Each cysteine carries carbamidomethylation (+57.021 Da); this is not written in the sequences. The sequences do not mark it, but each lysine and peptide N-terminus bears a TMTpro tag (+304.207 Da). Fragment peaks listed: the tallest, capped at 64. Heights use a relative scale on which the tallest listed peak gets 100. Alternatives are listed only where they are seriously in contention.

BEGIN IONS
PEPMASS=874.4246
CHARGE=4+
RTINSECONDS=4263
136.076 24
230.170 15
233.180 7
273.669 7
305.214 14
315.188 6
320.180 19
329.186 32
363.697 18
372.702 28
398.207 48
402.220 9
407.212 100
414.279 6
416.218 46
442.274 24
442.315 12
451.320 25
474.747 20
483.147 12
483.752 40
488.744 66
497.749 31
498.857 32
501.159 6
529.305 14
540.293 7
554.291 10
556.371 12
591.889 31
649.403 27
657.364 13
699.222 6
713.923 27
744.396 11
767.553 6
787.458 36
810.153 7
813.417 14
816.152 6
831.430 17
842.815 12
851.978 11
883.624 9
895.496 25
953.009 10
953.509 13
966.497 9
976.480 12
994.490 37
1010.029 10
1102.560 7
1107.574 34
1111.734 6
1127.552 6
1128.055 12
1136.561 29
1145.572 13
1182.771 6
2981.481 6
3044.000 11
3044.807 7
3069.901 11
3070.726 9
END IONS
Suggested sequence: HSQSSYISS(ph)DNDSEFEDADIKK (prob. 0.55); HSQSSYIS(ph)SDNDSEFEDADIKK (prob. 0.40)
These differ only in where the modification sits.
Taxon: Mus musculus | Precursor neutral mass: 3493.669 Da
Labelled peaks (first sequence): 451.320: y1, 883.624: y2, 442.315: y2^2, 498.857: y3^2, 1111.734: y4, 556.371: y4^2, 1182.771: y5, 591.889: y5^2, 649.403: y6^2, 713.923: y7^2, 787.458: y8^2, 851.978: y9^2, 895.496: y10^2, 953.009: y11^2, 1010.029: y12^2, 442.274: b1, 529.305: b2, 657.364: b3, 329.186: b3^2, 744.396: b4, 372.702: b4^2, 831.430: b5, 416.218: b5^2, 994.490: b6, 497.749: b6^2, 1107.574: b7, 554.291: b7^2, 1145.572: y15-98^2, 320.180: b3-18^2, 363.697: b4-18^2, 813.417: b5-18, 407.212: b5-18^2, 976.480: b6-18, 488.744: b6-18^2, 414.279: a1, 966.497: a6, 483.147: internal ISS(ph)D, 136.076: immonium Y, 305.214: whole tag, 953.509: y11^2 M+1

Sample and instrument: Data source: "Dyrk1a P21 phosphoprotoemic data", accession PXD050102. This one is from Mus musculus. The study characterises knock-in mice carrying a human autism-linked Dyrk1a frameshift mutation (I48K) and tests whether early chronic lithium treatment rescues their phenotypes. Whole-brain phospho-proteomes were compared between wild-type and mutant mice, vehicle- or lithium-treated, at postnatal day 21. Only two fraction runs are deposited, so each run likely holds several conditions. Conditions of this sample: material: whole brain; time: postnatal day 21; extract: phosphopeptide immunoaffinity enrichment. The proteins underwent trypsin digestion. Fragmentation: HCD; instrument: Orbitrap Fusion.